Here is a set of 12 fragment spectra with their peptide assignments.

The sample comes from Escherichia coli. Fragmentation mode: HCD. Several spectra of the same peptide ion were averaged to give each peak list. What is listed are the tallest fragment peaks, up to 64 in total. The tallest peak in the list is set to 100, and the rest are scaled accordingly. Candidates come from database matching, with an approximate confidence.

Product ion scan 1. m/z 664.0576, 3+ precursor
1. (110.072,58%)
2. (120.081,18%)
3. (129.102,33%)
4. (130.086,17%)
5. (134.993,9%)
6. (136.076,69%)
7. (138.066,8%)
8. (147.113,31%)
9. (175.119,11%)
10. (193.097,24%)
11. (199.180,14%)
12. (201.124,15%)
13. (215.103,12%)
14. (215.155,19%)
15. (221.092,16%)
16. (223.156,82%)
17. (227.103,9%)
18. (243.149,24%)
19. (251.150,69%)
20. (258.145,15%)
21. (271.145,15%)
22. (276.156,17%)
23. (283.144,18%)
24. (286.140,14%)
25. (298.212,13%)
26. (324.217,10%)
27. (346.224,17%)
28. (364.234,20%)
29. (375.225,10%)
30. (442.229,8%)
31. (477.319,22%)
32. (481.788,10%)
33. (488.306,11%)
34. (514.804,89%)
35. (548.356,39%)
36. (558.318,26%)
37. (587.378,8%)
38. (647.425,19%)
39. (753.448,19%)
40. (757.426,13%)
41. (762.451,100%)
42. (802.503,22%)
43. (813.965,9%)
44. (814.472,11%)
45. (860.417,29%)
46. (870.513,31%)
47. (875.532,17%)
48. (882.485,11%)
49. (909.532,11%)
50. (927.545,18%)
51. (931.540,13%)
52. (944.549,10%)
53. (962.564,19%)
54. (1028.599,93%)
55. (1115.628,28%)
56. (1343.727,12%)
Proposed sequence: HILIAVDLSPESKVLVEK, 0.99
Fragment ions: {"y1": 147.113, "y2": 276.156, "y3": 375.225, "y4": 488.306, "y5": 587.378, "y7": 802.503, "y8": 931.540, "y9": 1028.599, "y9^2": 514.804, "y10": 1115.628, "y10^2": 558.318, "y12": 1343.727, "y14^2": 757.426, "y15^2": 813.965, "y16^2": 870.513, "b2": 251.150, "b3": 364.234, "b4": 477.319, "b5": 548.356, "b6": 647.425, "b6^2": 324.217, "b7": 762.451, "b8": 875.532, "b9": 962.564, "b9^2": 481.788, "y1-H2O": 129.102, "y1-NH3": 130.086, "y2-H2O": 258.145, "b3-H2O": 346.224, "b9-H2O": 944.549, "a2": 223.156, "LS internal": 201.124, "VD internal": 215.103, "PE internal": 227.103, "AVD internal": 286.140, "LIA internal": 298.212, "PESK internal": 442.229, "imm. H": 110.072, "y15^2+i": 814.472}

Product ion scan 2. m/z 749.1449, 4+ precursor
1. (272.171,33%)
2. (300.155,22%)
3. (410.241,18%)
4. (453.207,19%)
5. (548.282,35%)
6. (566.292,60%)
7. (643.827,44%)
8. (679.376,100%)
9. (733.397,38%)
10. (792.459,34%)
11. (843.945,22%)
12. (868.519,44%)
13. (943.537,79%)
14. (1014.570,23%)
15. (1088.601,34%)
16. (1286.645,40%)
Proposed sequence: HVDTILLEN(deam)GTLNLTDQTAPLPFKADR, 0.85
Fragment ions: {"y6": 733.397, "y8": 943.537, "y9": 1014.570, "y15^2": 843.945, "b4": 453.207, "b5": 566.292, "b6": 679.376, "b7": 792.459, "b5-H2O": 548.282}

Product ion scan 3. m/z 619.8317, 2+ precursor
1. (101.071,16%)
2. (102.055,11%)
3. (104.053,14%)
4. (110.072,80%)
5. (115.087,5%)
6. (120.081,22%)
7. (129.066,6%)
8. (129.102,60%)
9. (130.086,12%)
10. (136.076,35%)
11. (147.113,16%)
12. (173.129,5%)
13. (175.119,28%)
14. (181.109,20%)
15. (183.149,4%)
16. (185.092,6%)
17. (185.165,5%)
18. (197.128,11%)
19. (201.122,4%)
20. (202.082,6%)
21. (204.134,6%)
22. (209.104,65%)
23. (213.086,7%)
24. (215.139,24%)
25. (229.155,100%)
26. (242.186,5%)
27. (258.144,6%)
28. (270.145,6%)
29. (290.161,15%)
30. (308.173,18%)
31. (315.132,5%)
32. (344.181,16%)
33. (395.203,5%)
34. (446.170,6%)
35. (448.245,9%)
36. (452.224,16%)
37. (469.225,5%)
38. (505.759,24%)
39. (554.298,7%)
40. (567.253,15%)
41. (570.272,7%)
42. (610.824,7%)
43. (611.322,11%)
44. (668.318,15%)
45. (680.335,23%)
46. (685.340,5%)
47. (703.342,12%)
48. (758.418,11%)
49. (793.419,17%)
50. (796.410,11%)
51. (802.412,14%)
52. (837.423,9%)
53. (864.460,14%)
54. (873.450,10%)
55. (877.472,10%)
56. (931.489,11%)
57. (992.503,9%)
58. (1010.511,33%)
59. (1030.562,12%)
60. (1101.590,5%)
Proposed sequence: HAVSC(cam)LKVDPL, 0.99
Fragment ions: {"y2": 229.155, "y3": 344.181, "y8": 931.489, "y9": 1030.562, "y10": 1101.590, "b2": 209.104, "b3": 308.173, "b4": 395.203, "b6": 668.318, "b7": 796.410, "b8^2": 448.245, "b9": 1010.511, "b9^2": 505.759, "b3-H2O": 290.161, "b8-H2O": 877.472, "b9-H2O": 992.503, "a2": 181.109, "precursor-H2O^2": 610.824, "precursor-NH3^2": 611.322, "DP-CO internal": 185.092, "DP internal": 213.086, "LK internal": 242.186, "AVS internal": 258.144, "imm. H": 110.072}

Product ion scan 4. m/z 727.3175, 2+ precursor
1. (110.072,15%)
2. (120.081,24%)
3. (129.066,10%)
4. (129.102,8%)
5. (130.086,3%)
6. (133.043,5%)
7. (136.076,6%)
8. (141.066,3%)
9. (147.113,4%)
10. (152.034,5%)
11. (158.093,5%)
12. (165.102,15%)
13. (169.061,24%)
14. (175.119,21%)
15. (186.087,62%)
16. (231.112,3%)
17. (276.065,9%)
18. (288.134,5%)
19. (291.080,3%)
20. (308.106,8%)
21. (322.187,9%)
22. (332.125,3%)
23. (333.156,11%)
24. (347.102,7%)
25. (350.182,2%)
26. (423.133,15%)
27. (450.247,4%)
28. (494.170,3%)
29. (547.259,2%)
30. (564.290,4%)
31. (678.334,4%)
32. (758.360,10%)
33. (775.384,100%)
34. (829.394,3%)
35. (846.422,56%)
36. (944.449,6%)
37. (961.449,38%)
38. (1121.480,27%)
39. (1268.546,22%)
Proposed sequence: GQFC(cam)DAPNNQFR, 0.99
Fragment ions: {"y1": 175.119, "y2": 322.187, "y3": 450.247, "y4": 564.290, "y5": 678.334, "y6": 775.384, "y7": 846.422, "y8": 961.449, "y9": 1121.480, "y10": 1268.546, "b2": 186.087, "b3": 333.156, "y4-NH3": 547.259, "y6-NH3": 758.360, "y7-NH3": 829.394, "b2-NH3": 169.061, "a2": 158.093, "C(cam)D internal": 276.065, "FC(cam) internal": 308.106, "C(cam)DA internal": 347.102, "FC(cam)D internal": 423.133, "FC(cam)DA internal": 494.170, "imm. F": 120.081, "imm. C(cam)": 133.043}

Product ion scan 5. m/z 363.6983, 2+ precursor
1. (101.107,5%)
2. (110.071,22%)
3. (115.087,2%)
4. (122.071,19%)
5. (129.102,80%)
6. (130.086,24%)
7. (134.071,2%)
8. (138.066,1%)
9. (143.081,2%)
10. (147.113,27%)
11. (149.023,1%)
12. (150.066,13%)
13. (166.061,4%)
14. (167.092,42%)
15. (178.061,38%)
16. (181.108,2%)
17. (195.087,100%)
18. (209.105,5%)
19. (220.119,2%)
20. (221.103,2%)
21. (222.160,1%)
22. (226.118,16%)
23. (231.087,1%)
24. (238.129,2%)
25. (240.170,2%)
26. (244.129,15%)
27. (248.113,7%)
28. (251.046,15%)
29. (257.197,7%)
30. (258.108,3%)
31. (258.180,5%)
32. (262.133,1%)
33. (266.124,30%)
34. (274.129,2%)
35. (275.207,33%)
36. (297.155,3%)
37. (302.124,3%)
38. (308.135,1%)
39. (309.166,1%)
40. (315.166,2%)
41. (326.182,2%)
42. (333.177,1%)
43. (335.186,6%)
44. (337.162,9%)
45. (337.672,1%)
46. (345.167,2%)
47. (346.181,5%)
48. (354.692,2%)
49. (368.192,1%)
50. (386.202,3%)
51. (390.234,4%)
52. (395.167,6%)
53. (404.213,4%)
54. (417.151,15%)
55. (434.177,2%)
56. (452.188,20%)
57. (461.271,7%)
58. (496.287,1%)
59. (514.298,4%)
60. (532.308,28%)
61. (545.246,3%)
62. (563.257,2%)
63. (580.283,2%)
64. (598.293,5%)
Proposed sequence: GHAADKK, 0.90
Fragment ions: {"y1": 147.113, "y2": 275.207, "y3": 390.234, "y4": 461.271, "y5": 532.308, "y6^2": 335.186, "b2": 195.087, "b3": 266.124, "b4": 337.162, "b5": 452.188, "b6": 580.283, "y1-H2O": 129.102, "y1-NH3": 130.086, "y2-H2O": 257.197, "y2-NH3": 258.180, "y5-H2O": 514.298, "y6-H2O^2": 326.182, "b3-H2O": 248.113, "b5-H2O": 434.177, "b6-NH3": 563.257, "a2": 167.092, "a3": 238.129, "a4": 309.166, "precursor-H2O^2": 354.692, "AA-CO internal": 115.087, "AA internal": 143.081, "HA-CO internal": 181.108, "HA internal": 209.105, "DK internal": 244.129, "AAD internal": 258.108, "ADK internal": 315.166, "AADK internal": 386.202, "HAAD internal": 395.167, "imm. K": 101.107, "imm. H": 110.071}

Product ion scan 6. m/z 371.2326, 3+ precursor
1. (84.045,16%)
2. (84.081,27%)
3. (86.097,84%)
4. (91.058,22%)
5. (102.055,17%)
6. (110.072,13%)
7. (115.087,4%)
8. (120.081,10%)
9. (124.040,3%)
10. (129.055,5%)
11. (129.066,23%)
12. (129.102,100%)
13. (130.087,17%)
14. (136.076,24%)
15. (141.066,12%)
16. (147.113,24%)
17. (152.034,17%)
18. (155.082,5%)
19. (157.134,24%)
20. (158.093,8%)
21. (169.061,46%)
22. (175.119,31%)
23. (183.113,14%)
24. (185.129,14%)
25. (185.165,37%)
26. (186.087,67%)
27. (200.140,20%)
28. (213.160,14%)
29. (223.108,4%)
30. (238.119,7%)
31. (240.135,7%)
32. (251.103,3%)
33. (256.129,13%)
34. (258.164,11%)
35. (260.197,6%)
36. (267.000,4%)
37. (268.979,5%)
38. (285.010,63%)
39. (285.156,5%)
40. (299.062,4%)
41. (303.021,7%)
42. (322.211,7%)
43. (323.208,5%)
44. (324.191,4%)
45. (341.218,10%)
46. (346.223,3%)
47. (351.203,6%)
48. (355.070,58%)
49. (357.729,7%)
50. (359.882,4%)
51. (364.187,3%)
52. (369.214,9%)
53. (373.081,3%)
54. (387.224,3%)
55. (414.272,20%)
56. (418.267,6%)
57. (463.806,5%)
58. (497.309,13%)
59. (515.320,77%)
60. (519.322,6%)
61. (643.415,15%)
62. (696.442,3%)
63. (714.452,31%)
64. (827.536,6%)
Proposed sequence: GQVLAKPGTIK, 0.99
Fragment ions: {"y1": 147.113, "y2": 260.197, "y4": 418.267, "y5": 515.320, "y5^2": 258.164, "y6": 643.415, "y6^2": 322.211, "y7": 714.452, "y7^2": 357.729, "y8": 827.536, "y8^2": 414.272, "y9^2": 463.806, "b2": 186.087, "b3": 285.156, "y1-H2O": 129.102, "y1-NH3": 130.087, "y5-H2O": 497.309, "y7-H2O": 696.442, "y10-NH3^2": 519.322, "b2-NH3": 169.061, "a2": 158.093, "PG internal": 155.082, "LA-CO internal": 157.134, "LA internal": 185.129, "VL-CO internal": 185.165, "AK internal": 200.140, "VL internal": 213.160, "PGT-H2O internal": 238.119, "PGT internal": 256.129, "QVL internal": 341.218, "PGTI internal": 369.214, "imm. Q-NH3": 84.045, "imm. K-NH3": 84.081, "imm. L/I": 86.097}

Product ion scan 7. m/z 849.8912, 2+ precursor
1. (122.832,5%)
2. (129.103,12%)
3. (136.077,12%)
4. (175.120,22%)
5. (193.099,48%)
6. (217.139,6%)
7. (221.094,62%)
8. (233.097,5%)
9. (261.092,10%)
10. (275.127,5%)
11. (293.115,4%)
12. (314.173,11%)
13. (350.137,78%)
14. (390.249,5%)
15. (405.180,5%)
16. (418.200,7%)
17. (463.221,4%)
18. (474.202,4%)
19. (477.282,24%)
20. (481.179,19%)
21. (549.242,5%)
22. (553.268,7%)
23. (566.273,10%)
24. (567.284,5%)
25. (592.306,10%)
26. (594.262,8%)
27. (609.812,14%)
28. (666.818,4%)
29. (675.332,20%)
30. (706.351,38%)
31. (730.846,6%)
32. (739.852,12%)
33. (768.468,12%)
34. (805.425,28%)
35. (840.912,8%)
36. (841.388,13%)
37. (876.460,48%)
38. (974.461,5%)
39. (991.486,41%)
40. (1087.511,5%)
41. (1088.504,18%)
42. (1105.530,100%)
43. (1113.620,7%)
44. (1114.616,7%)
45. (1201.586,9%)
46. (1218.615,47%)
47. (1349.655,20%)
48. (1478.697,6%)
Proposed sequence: GYEMLNDAVNDSSKR, 0.99
Fragment ions: {"y1": 175.120, "y3": 390.249, "y4": 477.282, "y5": 592.306, "y6": 706.351, "y7": 805.425, "y8": 876.460, "y9": 991.486, "y10": 1105.530, "y10^2": 553.268, "y11": 1218.615, "y11^2": 609.812, "y12": 1349.655, "y12^2": 675.332, "y13": 1478.697, "y13^2": 739.852, "b2": 221.094, "b3": 350.137, "b4": 481.179, "b5": 594.262, "y9-NH3": 974.461, "y10-H2O": 1087.511, "y10-NH3": 1088.504, "y11-NH3": 1201.586, "y12-NH3^2": 666.818, "y13-H2O^2": 730.846, "a2": 193.099, "a5": 566.273, "precursor-NH3^2": 841.388, "EM-CO internal": 233.097, "EM internal": 261.092, "YE internal": 293.115, "DSSK internal": 418.200, "MLND internal": 474.202, "imm. Y": 136.077, "a5+i": 567.284}

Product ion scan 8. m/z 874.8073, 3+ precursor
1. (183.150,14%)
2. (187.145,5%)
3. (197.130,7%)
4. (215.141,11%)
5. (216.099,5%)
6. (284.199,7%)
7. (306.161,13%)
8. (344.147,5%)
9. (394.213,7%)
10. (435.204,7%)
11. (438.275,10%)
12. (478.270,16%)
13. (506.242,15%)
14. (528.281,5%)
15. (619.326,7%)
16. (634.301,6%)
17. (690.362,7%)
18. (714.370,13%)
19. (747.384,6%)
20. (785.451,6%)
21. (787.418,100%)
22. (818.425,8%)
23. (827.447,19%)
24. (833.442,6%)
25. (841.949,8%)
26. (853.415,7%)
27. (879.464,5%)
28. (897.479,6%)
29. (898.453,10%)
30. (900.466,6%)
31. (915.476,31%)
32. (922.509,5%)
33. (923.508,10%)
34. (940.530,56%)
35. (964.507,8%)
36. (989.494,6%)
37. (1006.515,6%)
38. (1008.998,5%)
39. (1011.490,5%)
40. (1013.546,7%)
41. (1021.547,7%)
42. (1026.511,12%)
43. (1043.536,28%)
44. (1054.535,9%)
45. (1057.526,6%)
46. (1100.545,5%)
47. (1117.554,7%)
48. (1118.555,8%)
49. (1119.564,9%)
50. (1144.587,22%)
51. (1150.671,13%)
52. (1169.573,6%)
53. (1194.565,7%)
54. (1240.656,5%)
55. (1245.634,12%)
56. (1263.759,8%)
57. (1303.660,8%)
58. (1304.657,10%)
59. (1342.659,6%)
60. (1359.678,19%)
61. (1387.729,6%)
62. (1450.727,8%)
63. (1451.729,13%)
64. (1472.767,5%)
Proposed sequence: GLDNKWLIPLLNTTQQPALAEMR, 0.99
Fragment ions: {"y2": 306.161, "y3": 435.204, "y4": 506.242, "y5": 619.326, "y6": 690.362, "y7": 787.418, "y7^2": 394.213, "y8": 915.476, "y9": 1043.536, "y10": 1144.587, "y11": 1245.634, "y12": 1359.678, "y13": 1472.767, "y15^2": 841.949, "b5": 528.281, "b7": 827.447, "b8": 940.530, "b10": 1150.671, "b11": 1263.759, "y8-NH3": 898.453, "y9-NH3": 1026.511, "y12-NH3": 1342.659, "y15-NH3^2": 833.442, "b8-NH3": 923.508, "NT internal": 216.099, "PLLN internal": 438.275}

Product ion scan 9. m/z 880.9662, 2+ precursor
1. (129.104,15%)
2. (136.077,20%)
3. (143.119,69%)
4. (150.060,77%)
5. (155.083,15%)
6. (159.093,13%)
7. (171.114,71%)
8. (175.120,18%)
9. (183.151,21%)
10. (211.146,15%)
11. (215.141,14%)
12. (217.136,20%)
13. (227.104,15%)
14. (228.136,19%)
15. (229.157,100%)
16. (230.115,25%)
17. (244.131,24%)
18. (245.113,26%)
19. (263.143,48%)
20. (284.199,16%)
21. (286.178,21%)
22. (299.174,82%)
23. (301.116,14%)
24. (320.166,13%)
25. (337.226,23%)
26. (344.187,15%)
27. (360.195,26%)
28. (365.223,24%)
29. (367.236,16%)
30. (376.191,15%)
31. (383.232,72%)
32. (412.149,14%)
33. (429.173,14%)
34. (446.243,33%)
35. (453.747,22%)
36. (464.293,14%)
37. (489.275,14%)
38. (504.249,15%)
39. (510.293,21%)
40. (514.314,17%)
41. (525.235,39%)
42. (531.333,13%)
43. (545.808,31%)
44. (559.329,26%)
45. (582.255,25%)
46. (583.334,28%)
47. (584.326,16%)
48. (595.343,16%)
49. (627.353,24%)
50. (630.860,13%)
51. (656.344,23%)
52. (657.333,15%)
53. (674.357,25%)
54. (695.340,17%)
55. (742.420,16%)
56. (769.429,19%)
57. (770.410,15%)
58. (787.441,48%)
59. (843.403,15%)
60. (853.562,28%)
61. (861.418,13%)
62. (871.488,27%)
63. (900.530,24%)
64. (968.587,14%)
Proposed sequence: GLQFLDLIQEGNIGLM, 0.99
Fragment ions: {"y1": 150.060, "y2": 263.143, "y3": 320.166, "y8": 861.418, "b2": 171.114, "b3": 299.174, "b4": 446.243, "b5": 559.329, "b6": 674.357, "b7": 787.441, "b8": 900.530, "y8-H2O": 843.403, "b6-H2O": 656.344, "b6-NH3": 657.333, "b7-H2O": 769.429, "b7-NH3": 770.410, "a2": 143.119, "a5": 531.333, "IGL internal": 284.199, "EGN internal": 301.116, "FLD internal": 376.191, "QEGN internal": 429.173, "FLDL internal": 489.275, "QFLD internal": 504.249}

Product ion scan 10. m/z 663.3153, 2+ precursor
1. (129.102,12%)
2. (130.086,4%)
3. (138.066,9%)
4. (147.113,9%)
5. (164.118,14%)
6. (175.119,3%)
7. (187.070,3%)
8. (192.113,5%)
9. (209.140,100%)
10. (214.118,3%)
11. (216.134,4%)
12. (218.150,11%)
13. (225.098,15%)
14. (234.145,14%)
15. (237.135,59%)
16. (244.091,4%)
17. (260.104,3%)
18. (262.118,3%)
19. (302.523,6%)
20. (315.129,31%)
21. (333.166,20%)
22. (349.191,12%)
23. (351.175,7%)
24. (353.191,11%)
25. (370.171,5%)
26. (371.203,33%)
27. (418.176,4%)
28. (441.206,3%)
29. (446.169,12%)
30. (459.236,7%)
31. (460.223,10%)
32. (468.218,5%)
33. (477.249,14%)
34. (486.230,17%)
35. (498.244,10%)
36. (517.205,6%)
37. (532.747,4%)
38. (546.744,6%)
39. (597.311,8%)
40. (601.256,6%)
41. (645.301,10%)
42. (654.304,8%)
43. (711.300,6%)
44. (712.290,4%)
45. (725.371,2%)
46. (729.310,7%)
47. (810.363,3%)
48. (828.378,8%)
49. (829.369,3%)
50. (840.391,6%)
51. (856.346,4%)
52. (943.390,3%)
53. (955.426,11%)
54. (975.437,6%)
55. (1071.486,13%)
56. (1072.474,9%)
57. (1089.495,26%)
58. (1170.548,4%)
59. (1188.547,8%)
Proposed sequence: HVNFVQDN(deam)HSK, 0.99
Fragment ions: {"y1": 147.113, "y2": 234.145, "y3": 371.203, "y4": 486.230, "y5": 601.256, "y6": 729.310, "y7": 828.378, "y8": 975.437, "y9": 1089.495, "y10": 1188.547, "b2": 237.135, "b3": 351.175, "b4": 498.244, "b5": 597.311, "b6": 725.371, "b7": 840.391, "b8": 955.426, "b9^2": 546.744, "y1-H2O": 129.102, "y1-NH3": 130.086, "y2-H2O": 216.134, "y3-H2O": 353.191, "y4-H2O": 468.218, "y6-H2O": 711.300, "y6-NH3": 712.290, "y7-H2O": 810.363, "y9-H2O": 1071.486, "y9-NH3": 1072.474, "y10-H2O": 1170.548, "b3-H2O": 333.166, "a2": 209.140, "precursor-H2O^2": 654.304, "VN internal": 214.118, "HS internal": 225.098, "QD internal": 244.091, "NF internal": 262.118, "y7+i": 829.369}

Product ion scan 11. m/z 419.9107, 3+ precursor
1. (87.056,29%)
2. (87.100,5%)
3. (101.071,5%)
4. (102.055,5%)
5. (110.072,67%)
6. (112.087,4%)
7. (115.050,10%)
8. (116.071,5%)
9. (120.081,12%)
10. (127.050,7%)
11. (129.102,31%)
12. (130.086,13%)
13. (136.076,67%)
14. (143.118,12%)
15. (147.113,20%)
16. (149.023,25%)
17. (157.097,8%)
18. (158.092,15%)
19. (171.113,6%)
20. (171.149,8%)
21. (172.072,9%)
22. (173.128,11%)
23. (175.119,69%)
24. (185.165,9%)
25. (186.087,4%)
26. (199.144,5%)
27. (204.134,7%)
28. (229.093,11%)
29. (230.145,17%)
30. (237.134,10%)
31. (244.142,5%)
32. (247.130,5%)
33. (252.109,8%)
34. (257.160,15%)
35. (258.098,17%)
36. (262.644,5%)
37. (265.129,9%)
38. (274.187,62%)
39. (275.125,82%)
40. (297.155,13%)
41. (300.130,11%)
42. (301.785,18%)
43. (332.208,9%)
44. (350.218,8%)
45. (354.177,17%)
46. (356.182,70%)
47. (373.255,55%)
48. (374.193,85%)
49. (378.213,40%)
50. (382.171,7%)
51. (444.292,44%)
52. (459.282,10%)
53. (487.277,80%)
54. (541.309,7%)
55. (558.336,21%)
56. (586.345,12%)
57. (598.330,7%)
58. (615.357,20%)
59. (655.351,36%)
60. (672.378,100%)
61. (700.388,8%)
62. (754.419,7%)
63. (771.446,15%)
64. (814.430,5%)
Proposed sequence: HHVLVGGNAVVR, 0.99
Fragment ions: {"y1": 175.119, "y2": 274.187, "y3": 373.255, "y4": 444.292, "y5": 558.336, "y6": 615.357, "y7": 672.378, "y8": 771.446, "b2": 275.125, "b3": 374.193, "b4": 487.277, "b4^2": 244.142, "b5": 586.345, "b7": 700.388, "b8": 814.430, "y1-NH3": 158.092, "y2-NH3": 257.160, "y5-NH3": 541.309, "y6-NH3": 598.330, "y7-NH3": 655.351, "y8-NH3": 754.419, "b3-H2O": 356.182, "a2": 247.130, "a4": 459.282, "GG internal": 115.050, "VG-CO internal": 129.102, "AV-CO internal": 143.118, "VG internal": 157.097, "AV internal": 171.113, "VV-CO internal": 171.149, "GN internal": 172.072, "NA internal": 186.087, "VV internal": 199.144, "GGN internal": 229.093, "HV internal": 237.134, "GGNA internal": 300.130, "HVL internal": 350.218, "imm. N": 87.056, "imm. H": 110.072, "imm. R-NH3": 112.087}

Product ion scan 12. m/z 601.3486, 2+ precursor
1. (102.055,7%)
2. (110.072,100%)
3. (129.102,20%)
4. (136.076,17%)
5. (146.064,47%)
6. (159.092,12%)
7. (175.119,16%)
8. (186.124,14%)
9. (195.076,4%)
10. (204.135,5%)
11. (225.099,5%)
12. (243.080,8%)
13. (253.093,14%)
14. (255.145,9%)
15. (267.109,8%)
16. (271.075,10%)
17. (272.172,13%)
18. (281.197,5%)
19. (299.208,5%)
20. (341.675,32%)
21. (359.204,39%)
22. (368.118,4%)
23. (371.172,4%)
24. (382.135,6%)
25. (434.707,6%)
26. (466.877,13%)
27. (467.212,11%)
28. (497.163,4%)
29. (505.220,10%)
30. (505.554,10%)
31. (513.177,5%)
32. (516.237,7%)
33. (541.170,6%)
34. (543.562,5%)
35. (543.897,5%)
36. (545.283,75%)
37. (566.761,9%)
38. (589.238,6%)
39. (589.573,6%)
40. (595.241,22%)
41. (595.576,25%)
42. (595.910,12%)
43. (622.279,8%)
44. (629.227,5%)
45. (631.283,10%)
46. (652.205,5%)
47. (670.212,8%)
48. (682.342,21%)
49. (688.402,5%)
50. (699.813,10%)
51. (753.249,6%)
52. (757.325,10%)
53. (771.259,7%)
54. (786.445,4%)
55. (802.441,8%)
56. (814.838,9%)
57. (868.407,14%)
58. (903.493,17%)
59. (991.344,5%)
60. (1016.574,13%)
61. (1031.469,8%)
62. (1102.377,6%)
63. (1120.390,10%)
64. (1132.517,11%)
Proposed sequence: GKLTNTADLIR, 0.90
Fragment ions: {"y1": 175.119, "y6": 688.402, "y7": 802.441, "y8": 903.493, "y9": 1016.574, "b2": 186.124, "b3": 299.208, "b3-H2O": 281.197}